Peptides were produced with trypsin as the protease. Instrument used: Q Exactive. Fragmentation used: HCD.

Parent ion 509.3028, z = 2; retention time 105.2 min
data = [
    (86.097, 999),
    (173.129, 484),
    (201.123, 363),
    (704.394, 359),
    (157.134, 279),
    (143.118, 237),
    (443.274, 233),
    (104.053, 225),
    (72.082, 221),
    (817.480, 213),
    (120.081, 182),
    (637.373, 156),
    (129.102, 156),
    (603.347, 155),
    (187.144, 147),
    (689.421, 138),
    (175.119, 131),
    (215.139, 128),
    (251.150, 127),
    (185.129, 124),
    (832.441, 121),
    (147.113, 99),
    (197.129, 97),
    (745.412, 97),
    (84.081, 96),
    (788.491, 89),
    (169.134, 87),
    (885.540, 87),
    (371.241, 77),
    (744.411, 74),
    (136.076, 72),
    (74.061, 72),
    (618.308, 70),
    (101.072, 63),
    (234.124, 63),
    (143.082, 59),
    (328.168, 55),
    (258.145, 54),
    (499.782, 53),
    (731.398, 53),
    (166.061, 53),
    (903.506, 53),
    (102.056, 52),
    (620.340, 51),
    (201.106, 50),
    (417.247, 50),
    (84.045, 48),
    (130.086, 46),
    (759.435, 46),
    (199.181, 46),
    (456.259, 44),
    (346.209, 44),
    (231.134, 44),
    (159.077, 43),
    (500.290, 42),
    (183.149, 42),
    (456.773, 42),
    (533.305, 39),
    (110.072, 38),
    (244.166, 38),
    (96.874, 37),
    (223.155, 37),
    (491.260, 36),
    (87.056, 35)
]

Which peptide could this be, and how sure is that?
SLITSVAAQK
Confidence in the match: 99%

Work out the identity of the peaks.
72.082 -> immonium V, 74.061 -> immonium T, 84.045 -> immonium Q-NH3, 84.081 -> immonium K-NH3, 86.097 -> immonium L/I, 101.072 -> immonium Q, 129.102 -> y1-H2O, 130.086 -> y1-NH3, 143.082 -> int(AA), 147.113 -> y1, 173.129 -> a2, 187.144 -> int(IT-CO), 197.129 -> int(IT-H2O), 201.123 -> b2, 215.139 -> int(IT), 258.145 -> y2-NH3, 346.209 -> y3, 417.247 -> y4, 603.347 -> y6, 704.394 -> y7, 817.480 -> y8

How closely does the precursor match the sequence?
A theoretical m/z of 509.3006 puts the error at +4.4 ppm.

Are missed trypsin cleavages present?
Zero.